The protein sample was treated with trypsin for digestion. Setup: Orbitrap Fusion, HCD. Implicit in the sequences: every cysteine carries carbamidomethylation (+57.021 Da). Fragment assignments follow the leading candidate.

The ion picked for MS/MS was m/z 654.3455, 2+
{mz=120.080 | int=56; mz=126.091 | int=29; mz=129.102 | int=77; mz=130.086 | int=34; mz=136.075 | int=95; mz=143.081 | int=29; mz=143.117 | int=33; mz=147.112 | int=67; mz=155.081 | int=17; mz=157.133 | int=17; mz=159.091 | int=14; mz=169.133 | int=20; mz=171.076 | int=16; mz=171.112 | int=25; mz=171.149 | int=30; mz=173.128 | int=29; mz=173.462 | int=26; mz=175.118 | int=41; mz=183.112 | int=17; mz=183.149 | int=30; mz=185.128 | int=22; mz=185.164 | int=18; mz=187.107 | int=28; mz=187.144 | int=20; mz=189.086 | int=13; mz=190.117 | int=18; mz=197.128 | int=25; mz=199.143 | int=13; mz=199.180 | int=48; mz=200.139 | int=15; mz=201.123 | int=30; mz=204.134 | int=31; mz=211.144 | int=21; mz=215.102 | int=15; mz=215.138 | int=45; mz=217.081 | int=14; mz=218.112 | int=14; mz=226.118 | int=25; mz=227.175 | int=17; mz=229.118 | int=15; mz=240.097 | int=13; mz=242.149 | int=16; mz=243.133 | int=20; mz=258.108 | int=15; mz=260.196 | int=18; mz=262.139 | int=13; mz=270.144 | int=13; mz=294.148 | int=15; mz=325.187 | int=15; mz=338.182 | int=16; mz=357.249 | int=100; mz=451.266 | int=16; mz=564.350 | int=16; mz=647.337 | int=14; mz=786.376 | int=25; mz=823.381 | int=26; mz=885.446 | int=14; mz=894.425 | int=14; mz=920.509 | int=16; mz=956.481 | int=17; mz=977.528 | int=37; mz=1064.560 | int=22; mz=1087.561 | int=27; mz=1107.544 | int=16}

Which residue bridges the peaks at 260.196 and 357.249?
Spacing 97.053 -> proline (P), residue mass 97.053.

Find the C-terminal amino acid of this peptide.
Lysine (K)

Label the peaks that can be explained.
147.112: y1 +K, 260.196: y2 +L, 357.249: y3 +P, 920.509: y8, 977.528: y9 +G, 1064.560: y10 +S, 143.081: b2 +AA, 129.102: y1-H2O, 130.086: y1-NH3, 226.118: b3-H2O, 120.080: immonium F

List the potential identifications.
1) AATSGSESFLPLK, probability 99%

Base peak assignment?
m/z 357.249 is y3: the last 3 residues (PLK), charge 1+.